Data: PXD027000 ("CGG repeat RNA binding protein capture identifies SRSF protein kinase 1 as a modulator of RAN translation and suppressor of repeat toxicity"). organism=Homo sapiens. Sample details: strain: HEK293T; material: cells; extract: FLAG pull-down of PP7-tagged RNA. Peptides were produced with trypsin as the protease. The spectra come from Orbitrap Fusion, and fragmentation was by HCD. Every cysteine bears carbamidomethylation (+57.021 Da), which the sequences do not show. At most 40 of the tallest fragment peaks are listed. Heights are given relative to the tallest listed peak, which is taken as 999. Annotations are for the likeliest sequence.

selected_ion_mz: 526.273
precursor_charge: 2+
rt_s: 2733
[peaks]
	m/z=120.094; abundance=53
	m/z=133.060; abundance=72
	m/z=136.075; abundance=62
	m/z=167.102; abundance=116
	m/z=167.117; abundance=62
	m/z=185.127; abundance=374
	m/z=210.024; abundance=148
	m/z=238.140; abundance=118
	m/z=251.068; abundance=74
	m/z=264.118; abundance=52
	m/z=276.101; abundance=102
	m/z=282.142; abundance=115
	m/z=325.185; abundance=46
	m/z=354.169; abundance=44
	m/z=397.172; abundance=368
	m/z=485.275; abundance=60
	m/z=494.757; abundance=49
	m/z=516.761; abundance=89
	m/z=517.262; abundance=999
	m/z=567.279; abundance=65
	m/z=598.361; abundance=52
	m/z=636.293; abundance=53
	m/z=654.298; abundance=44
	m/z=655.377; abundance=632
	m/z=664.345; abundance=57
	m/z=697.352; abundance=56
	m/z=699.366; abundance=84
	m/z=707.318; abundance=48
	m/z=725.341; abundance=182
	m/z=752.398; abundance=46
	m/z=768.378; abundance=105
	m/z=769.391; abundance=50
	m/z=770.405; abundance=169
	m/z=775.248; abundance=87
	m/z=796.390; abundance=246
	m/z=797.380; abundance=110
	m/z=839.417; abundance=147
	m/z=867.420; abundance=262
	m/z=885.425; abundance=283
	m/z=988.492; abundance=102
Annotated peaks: y1+ +R[+10.0083] 185.127 | y5+ 485.275 | y6+ +L 598.361 | y7+ +G 655.377 | y8+ +D 770.405 | y9+ +D 885.425 | b2+ +R[+10.0083]D 282.142 | b3+ +D 397.172 | b5+ +GL 567.279 | b6+ +S 654.298 | b7+ +A 725.341 | b8+ +A 796.390 | b9+ +A 867.420 | y1-H2O+ 167.117 | y8-H2O+ 752.398 | b6-H2O+ 636.293 | b7-H2O++ 354.169 | a7+ 697.352 | precursor-H2O++ 517.262
Possible peptides:
  R[+10.0083]DDGLSAAAR[+10.0083] | very strong
Elemental formula: C28[13C]12H70N8[15N]8O16
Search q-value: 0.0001
Taxon: Homo sapiens
Measured neutral mass: 1050.531 Da